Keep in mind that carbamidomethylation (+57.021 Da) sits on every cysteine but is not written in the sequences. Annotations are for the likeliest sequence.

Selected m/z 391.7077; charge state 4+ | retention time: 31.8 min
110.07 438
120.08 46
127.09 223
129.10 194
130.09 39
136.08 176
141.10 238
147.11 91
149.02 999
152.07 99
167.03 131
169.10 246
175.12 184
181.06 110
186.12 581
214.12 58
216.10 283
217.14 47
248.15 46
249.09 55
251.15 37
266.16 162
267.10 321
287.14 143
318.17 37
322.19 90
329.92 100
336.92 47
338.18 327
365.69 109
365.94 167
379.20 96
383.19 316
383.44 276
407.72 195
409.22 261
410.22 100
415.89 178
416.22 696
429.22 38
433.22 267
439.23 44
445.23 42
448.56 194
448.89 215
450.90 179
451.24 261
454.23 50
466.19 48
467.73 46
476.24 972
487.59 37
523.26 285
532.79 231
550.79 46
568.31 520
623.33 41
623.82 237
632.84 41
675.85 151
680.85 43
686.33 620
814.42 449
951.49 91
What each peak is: y1 +R = 175.12, y2 +Y = 338.18, y3 +A = 409.22, y4 +N = 523.26, y5 +Y = 686.33, y6 +K = 814.42, y6^2 = 407.72, y7 +H = 951.49, y7^2 = 476.24, y8^2 +I = 532.79, y9^2 +A = 568.31, y9^3 = 379.20, y11^2 +SQ = 675.85, y11^3 = 450.90, b2 +NV = 214.12, y7-NH3^2 = 467.73, y10-NH3^2 = 623.82, a2 = 186.12, int(SQ) = 216.10, int(IH) = 251.15, int(HK) = 266.16, int(SQA) = 287.14, int(AIH) = 322.19, H immonium = 110.07, Y immonium = 136.08, y11^3 isotope = 451.24
Leading candidate: NVSQAIHKYNAYR
Estimated confidence: 99%
Next best: n/a
Modifications: none; Elemental formula: C69H106N22O20; Mass error: +4.0 ppm; Bond coverage: 10 of 12; From protein: DNA polymerase beta (POLB, P06746); Observed mass: 1562.802 Da

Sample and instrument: Species of origin: Homo sapiens. The proteins underwent trypsin digestion. Fragmentation: HCD.